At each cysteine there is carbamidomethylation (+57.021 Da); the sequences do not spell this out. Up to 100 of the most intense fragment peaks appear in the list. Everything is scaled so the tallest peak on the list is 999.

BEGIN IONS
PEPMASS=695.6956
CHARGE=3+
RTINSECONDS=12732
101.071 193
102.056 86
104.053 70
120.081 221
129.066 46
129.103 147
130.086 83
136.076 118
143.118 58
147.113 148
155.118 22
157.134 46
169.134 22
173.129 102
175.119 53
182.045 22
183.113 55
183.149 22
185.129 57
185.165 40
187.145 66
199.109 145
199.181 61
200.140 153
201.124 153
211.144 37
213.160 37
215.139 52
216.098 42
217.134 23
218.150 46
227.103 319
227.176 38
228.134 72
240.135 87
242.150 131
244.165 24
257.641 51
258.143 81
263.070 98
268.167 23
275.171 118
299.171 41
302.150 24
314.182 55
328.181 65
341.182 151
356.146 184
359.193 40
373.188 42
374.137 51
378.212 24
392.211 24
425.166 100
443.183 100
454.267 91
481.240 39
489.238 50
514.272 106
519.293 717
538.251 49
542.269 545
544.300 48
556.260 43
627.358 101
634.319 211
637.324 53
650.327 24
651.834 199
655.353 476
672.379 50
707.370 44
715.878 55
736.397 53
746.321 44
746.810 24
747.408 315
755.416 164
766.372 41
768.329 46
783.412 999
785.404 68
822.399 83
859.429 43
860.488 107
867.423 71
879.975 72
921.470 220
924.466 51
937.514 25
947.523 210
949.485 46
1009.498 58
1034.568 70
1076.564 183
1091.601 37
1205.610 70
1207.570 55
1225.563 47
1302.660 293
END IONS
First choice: DRGNVLQPEESLLDPFGAK
Confidence: 99%
Modifications: none | Precursor mass error: +5.3 ppm
Peaks accounted for:
m/z 101.071: Imm-Q
m/z 102.056: Imm-E
m/z 120.081: Imm-F
m/z 129.066: internal GA
m/z 129.103: y(1)-H2O
m/z 130.086: y(1)-NH3
m/z 147.113: y(1)
m/z 185.165: internal VL-CO
m/z 199.109: internal PE-CO
m/z 199.181: internal LL-CO
m/z 200.140: y(2)-H2O
m/z 201.124: y(2)-NH3
m/z 213.160: internal VL
m/z 218.150: y(2)
m/z 227.103: internal PE
m/z 227.176: internal LL
m/z 242.150: internal LQ
m/z 258.143: y(3)-NH3
m/z 275.171: y(3)
m/z 302.150: internal PFG
m/z 328.181: b(6)²⁺
m/z 356.146: internal PEE
m/z 373.188: internal PFGA
m/z 392.211: b(7)²⁺
m/z 514.272: a(5)
m/z 519.293: y(5)
m/z 542.269: b(5)
m/z 556.260: internal PEESL
m/z 627.358: a(6)
m/z 634.319: y(6)
m/z 651.834: y(12)²⁺
m/z 655.353: b(6)
m/z 747.408: y(7)
m/z 755.416: a(7)
m/z 783.412: b(7)
m/z 860.488: y(8)
m/z 947.523: y(9)
m/z 1009.498: b(9)
m/z 1076.564: y(10)
m/z 1205.610: y(11)
m/z 1207.570: b(11)-H2O
m/z 1302.660: y(12)

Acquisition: Origin (species): Homo sapiens. Conditions of this sample: material: cell line; strain: IOSE7576. Digestion protease: trypsin. MS2 fragmentation method: HCD.